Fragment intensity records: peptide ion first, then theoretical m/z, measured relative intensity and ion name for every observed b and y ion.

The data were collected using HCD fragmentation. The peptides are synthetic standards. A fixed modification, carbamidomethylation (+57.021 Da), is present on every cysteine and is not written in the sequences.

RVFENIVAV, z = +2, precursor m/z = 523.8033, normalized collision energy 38
118.086 (18) [y1]  189.123 (22) [y2]  256.177 (2) [b2]  323.669 (1) [b5(2+)]  403.245 (6) [b3]
532.288 (17) [b4]  646.331 (100) [b5]  759.415 (56) [b6]  858.483 (14) [b7]  929.520 (4) [b8]

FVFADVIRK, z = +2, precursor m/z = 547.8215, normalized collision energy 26
147.113 (10) [y1]  247.144 (64) [b2]  303.214 (5) [y2]  351.219 (2) [y6(2+)]  394.213 (13) [b3]
416.298 (5) [y3]  424.753 (80) [y7(2+)]  465.250 (4) [b4]  474.287 (12) [y8(2+)]  515.366 (12) [y4]
580.277 (5) [b5]  630.393 (22) [y5]  679.345 (1) [b6]  701.430 (33) [y6]  848.499 (100) [y7]
947.567 (3) [y8]

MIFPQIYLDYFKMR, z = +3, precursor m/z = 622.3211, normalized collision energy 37
175.119 (32) [y1]  245.132 (72) [b2]  306.159 (13) [y2]  372.697 (8) [y5(2+)]  430.210 (5) [y6(2+)]
434.254 (23) [y3]  486.752 (12) [y7(2+)]  568.284 (11) [y8(2+)]  581.323 (33) [y4]  624.826 (10) [y9(2+)]
688.855 (5) [y10(2+)]  737.382 (19) [y11(2+)]  744.386 (85) [y5]  859.413 (56) [y6]  972.497 (56) [y7]
1135.560 (100) [y8]  1248.645 (65) [y9]  1376.703 (20) [y10]  1473.756 (7) [y11]

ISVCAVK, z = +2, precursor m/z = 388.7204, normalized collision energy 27
147.113 (4) [y1]  201.123 (11) [b2]  246.181 (5) [y2]  288.662 (1) [y5(2+)]  317.218 (6) [y3]
477.249 (14) [y4]  576.317 (32) [y5]  663.349 (100) [y6]

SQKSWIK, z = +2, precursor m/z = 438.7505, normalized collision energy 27
147.113 (53) [y1]  216.098 (45) [b2]  260.197 (12) [y2]  309.156 (3) [b5(2+)]  331.205 (3) [y5(2+)]
344.193 (3) [b3]  395.235 (5) [y6(2+)]  431.225 (4) [b4]  446.276 (7) [y3]  533.308 (47) [y4]
617.304 (15) [b5]  661.403 (100) [y5]  730.388 (15) [b6]  789.462 (2) [y6]

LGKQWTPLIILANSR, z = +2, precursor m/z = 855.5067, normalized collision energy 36
171.113 (2) [b2]  175.119 (8) [y1]  262.151 (2) [y2]  299.208 (7) [b3]  376.194 (2) [y3]
427.266 (26) [b4]  447.231 (6) [y4]  560.315 (8) [y5]  613.346 (4) [b5]  673.399 (13) [y6]
714.393 (6) [b6]  770.454 (4) [y13(2+)]  786.483 (5) [y7]  899.567 (2) [y8]  996.620 (100) [y9]
1097.668 (34) [y10]  1283.747 (29) [y11]  1411.806 (10) [y12]

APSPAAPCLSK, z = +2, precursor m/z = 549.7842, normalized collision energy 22
147.113 (1) [y1]  169.097 (36) [b2]  234.145 (5) [y2]  256.129 (59) [b3]  353.182 (2) [b4]
422.223 (94) [y8(2+)]  424.219 (5) [b5]  465.739 (98) [y9(2+)]  495.256 (11) [b6]  514.266 (80) [y10(2+)]
604.312 (32) [y5]  675.349 (15) [y6]  746.387 (12) [y7]  843.439 (100) [y8]  865.424 (4) [b9]
930.471 (72) [y9]  952.456 (2) [b10]  1027.524 (1) [y10]

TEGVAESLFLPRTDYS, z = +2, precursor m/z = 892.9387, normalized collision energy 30
231.098 (32) [b2]  269.113 (2) [y2]  288.119 (70) [b3]  387.187 (16) [b4]  458.225 (7) [b5]
587.267 (5) [b6]  641.289 (5) [y5]  738.342 (100) [y6]  787.383 (5) [b8]  851.426 (42) [y7]
934.452 (2) [b9]  998.494 (64) [y8]  1047.536 (2) [b10]  1111.578 (22) [y9]  1198.610 (53) [y10]
1327.653 (34) [y11]  1398.690 (60) [y12]  1497.758 (3) [y13]  1516.764 (2) [b14]  1554.780 (11) [y14]

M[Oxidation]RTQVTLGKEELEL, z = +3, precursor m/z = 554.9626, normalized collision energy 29
132.102 (100) [y1]  261.145 (6) [y2]  267.129 (16) [b4(2+)]  304.144 (2) [b2]  367.187 (32) [b6(2+)]
405.191 (3) [b3]  423.729 (2) [b7(2+)]  533.250 (57) [b4]  580.808 (15) [b10(2+)]  632.314 (60) [y5]
645.330 (51) [b11(2+)]  701.872 (31) [b12(2+)]  733.366 (42) [b6]  760.409 (4) [y6]  766.393 (33) [b13(2+)]
817.430 (35) [y7]  846.450 (43) [b7]  903.472 (16) [b8]  930.514 (21) [y8]  1031.567 (14) [b9]

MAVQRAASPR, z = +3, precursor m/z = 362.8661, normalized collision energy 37
175.119 (55) [y1]  203.085 (15) [b2]  272.172 (28) [y2]  329.193 (12) [y6(2+)]  359.204 (25) [y3]
393.222 (29) [y7(2+)]  430.241 (38) [y4]  442.757 (60) [y8(2+)]  478.275 (100) [y9(2+)]  501.278 (83) [y5]
657.379 (8) [y6]  785.438 (1) [y7]

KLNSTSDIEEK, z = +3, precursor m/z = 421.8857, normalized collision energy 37
147.113 (100) [y1]  242.186 (19) [b2]  276.155 (95) [y2]  356.229 (33) [b3]  373.688 (43) [b7(2+)]
405.198 (55) [y3]  443.261 (21) [b4]  518.282 (57) [y4]  633.309 (36) [y5]  720.341 (40) [y6]
746.368 (57) [b7]